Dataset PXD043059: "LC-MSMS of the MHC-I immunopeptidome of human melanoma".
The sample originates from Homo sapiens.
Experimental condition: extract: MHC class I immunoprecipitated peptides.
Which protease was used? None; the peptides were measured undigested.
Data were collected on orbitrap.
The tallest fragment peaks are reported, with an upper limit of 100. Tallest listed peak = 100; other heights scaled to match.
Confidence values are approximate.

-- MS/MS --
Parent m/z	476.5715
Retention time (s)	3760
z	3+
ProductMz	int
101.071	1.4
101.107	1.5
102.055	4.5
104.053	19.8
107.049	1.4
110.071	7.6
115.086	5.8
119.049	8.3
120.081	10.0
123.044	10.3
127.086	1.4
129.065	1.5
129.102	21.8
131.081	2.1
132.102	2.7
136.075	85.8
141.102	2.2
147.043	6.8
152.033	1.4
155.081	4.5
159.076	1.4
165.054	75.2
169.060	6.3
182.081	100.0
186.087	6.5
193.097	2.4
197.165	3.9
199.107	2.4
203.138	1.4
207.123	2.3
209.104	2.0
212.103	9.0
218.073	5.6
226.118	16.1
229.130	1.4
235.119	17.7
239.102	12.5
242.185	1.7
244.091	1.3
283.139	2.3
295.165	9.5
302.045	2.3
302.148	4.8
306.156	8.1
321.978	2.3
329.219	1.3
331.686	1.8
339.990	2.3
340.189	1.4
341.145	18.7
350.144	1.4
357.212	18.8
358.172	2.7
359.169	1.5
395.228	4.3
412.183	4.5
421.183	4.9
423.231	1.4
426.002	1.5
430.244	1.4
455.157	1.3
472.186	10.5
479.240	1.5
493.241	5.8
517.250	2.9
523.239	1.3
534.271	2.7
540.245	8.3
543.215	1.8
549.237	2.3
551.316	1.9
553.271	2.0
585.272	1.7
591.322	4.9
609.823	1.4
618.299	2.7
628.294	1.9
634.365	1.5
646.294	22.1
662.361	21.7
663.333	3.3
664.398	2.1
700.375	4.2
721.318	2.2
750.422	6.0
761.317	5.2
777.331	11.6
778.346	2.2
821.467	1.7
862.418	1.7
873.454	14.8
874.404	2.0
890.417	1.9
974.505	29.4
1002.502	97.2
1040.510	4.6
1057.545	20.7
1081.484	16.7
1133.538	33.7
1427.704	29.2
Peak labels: 182.08 -> y1; 295.17 -> y2; 242.19 -> b2; 357.21 -> b3; 591.32 -> b5; 662.36 -> b6; 331.69 -> b6++; 873.45 -> b8; 1002.50 -> b9; 1133.54 -> b10; 340.19 -> b3-NH3; 493.24 -> b9-NH3++; 101.11 -> a1; 329.22 -> a3; 634.37 -> a6; 974.51 -> a9; 1427.70 -> precursor; 207.12 -> internal PH-CO; 209.10 -> internal HA; 212.10 -> internal PN; 235.12 -> internal PH; 244.09 -> internal NE; 283.14 -> internal APN; 306.16 -> internal PHA; 341.15 -> internal PNE; 350.14 -> internal DPH; 412.18 -> internal APNE; 421.18 -> internal DPHA; 472.19 -> internal PNEM; 517.25 -> internal PHAPN; 585.27 -> internal PNEML; 646.29 -> internal PHAPNE; 102.06 -> Imm-E; 104.05 -> Imm-M; 110.07 -> Imm-H; 136.08 -> Imm-Y
Call: KIDPHAPNEMLY (near certain)
PTMs: none
Chemical formula: C64H98N16O19S
Matched intensity: 63%
Bond coverage: 8 of 11
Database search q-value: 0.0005
From protein: Glutathione S-transferase LANCL1 (LANCL1, O43813)
Protein's organism: Homo sapiens
Measured neutral mass: 1426.693 Da